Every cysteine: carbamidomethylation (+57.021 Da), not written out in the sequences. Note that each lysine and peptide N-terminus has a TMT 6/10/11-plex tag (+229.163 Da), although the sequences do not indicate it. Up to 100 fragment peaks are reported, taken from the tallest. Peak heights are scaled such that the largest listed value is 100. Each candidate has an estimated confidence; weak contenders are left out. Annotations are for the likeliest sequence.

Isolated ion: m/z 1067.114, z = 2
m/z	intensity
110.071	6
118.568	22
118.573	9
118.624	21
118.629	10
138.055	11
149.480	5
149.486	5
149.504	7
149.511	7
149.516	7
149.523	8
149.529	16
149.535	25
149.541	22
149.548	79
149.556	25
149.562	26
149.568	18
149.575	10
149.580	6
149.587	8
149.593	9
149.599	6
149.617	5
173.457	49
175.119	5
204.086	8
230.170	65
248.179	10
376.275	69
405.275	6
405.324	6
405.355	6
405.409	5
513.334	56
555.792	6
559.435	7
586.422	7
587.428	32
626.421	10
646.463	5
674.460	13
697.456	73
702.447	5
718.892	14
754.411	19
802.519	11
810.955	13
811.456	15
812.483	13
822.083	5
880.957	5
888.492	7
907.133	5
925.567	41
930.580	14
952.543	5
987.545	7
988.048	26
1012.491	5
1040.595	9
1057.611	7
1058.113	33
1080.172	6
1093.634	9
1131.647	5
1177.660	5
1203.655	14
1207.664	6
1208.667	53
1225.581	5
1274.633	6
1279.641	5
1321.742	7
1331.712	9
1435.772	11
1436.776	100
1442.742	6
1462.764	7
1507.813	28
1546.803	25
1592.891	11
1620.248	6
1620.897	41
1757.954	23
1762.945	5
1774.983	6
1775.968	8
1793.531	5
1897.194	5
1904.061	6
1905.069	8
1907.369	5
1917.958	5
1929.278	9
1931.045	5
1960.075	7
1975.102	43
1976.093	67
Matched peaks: 376.275 is y1, 513.334 is y2, 626.421 is y3, 697.456 is y4, 812.483 is y5, 925.567 is y6, 1040.595 is y7, 1203.655 is y8, 1331.712 is y9, 1546.803 is y11, 587.428 is b1, 674.460 is b2, 802.519 is b3, 930.580 is b4, 1093.634 is b5, 1208.667 is b6, 1321.742 is b7, 1436.776 is b8, 718.892 is b8^2+, 1507.813 is b9, 754.411 is b9^2+, 1620.897 is b10, 810.955 is b10^2+, 1757.954 is b11, 1442.742 is y10-NH3, 559.435 is a1, 646.463 is a2, 1058.113 is prec-H2O^2+, 110.071 is immonium H, 230.170 is intact tag, 811.456 is b10^2+ iso1
Candidates, best first:
1. KSQQYDLN[Deamidated]ALHK (confidence 99%)
PTMs: deamidation on N8
Formula: C87[13C]12H160N21[15N]3O27
Cleavages seen: 11 of 11

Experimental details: This one is from Homo sapiens. Conditions of this sample: material: sperm from semen; clinical group: normal. Digest: trypsin. The instrument in this experiment was Orbitrap Fusion; ions were fragmented by HCD.